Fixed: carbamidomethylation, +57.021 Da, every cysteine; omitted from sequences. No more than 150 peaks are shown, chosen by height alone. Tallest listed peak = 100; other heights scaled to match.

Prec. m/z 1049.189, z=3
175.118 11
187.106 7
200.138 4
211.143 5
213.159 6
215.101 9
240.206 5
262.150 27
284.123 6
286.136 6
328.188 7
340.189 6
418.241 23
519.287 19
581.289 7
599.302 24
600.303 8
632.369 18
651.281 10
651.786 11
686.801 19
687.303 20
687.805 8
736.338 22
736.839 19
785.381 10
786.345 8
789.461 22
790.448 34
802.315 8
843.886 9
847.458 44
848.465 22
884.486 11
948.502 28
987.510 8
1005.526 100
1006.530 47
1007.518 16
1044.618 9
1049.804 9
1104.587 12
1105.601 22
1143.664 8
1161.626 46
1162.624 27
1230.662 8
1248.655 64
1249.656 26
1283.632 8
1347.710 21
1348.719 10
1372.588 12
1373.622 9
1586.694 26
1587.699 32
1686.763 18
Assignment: TTGPEIWNDTEGAVDVLVSGVGTGGTLTGVSR
Reliability: secure, 99%
Modifications: none; Matched intensity: 74%; Bond coverage: 17 of 31; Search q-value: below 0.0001; From protein: Cysteine synthase (cysK, Q9I0D3); Species: Pseudomonas aeruginosa; Observed mass: 3144.545 Da; Order taken from the database: T1-I6, N8-A13, V14-D15, V16-L17, G25-T26, G29-V30
Marked peaks:
ion	m/z
y1	175.118
int. VS	187.106
int. VL	213.159
int. VD	215.101
y2	262.150
int. GPE	284.123
int. AVD	286.136
int. DVL	328.188
y4	418.241
y5	519.287
b6-H2O	581.289
b6	599.302
b6 isotope	600.303
y6	632.369
b7	785.381
y8	790.448
y9	847.458
y9 isotope	848.465
y10	948.502
y11-H2O	987.510
y11	1005.526
y11 isotope	1006.530
y22-NH3++	1007.518
y12	1104.587
y13	1161.626
y13 isotope	1162.624
y14-H2O	1230.662
y14	1248.655
y14 isotope	1249.656
y15	1347.710
y15 isotope	1348.719
b13	1372.588
b15	1586.694
b15 isotope	1587.699

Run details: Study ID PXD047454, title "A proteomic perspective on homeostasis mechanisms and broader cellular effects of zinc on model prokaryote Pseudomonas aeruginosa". Sample from Pseudomonas aeruginosa PAO1. Cell pellets lysed in HEPES/SDS, benzonase, DTT/iodoacetamide, magnetic bead (SP3-like) clean-up, trypsin digestion; C18 nanoLC 240-min gradient on Q Exactive, DDA top10 and DIA 24 m/z windows. Sample details: material: cells; medium: M9 minimal medium; time: 16 h (mid-log phase). Protein digestion was performed with trypsin. Acquisition was done on Q Exactive.